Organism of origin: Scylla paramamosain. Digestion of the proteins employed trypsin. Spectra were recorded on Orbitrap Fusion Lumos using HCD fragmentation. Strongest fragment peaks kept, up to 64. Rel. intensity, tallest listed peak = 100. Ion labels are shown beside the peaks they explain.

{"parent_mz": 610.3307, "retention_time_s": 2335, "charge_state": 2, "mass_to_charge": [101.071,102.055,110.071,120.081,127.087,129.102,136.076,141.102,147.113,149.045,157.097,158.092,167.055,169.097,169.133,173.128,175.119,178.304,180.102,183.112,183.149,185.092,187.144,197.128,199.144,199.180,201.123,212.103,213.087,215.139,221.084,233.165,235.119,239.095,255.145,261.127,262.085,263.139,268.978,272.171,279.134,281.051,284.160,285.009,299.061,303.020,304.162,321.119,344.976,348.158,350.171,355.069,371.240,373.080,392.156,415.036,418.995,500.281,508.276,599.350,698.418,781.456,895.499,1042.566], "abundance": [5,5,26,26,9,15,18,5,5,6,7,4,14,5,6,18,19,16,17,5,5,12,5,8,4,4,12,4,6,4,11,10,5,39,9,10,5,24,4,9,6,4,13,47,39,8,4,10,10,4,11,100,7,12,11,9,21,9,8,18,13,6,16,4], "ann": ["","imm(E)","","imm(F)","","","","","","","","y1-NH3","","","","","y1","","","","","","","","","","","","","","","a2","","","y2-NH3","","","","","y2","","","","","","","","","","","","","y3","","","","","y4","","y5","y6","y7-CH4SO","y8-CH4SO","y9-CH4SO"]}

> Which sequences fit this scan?
1. IFNM[Oxidation]VVEVPR (prob. 99%)

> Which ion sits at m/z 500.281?
Identity of m/z 500.281: y4 - the last 4 residues (EVPR), charge 1+.

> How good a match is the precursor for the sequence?
The calculated m/z is 610.3288, so the error is +3.1 ppm.

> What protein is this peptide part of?
inorganic diphosphatase (D2DSR7), residues 43 to 52.

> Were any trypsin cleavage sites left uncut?
It has none.